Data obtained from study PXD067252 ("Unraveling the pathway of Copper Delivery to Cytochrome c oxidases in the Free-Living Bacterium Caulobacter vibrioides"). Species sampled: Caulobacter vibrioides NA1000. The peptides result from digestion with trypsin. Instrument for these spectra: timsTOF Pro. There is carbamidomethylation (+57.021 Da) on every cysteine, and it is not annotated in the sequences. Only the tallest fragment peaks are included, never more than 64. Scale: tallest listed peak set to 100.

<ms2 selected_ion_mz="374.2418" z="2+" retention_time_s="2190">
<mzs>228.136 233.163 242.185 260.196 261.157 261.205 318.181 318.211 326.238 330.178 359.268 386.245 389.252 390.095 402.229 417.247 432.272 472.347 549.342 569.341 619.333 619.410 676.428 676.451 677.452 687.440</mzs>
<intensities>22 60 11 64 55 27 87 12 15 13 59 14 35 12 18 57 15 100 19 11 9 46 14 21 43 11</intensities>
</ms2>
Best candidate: AGFLVLK, almost certain
Chemical formula: C37H62N8O8; Theoretical neutral mass: 746.4691 Da; Precursor mass error: -0.0 ppm; Backbone bonds with an ion: 5 of 6; Protein: D-xylonate dehydratase (xylD, Q9A9Z2); Location: 384-390; Precursor neutral mass: 746.469 Da; Order not shown by the fragments: L6-K7
Peak labels:
472.347 y(4)
318.181 internal GFL
260.196 y(2)
359.268 y(3)
417.247 internal GFLV
619.410 y(5)
676.428 y(6)
242.185 y(2)-18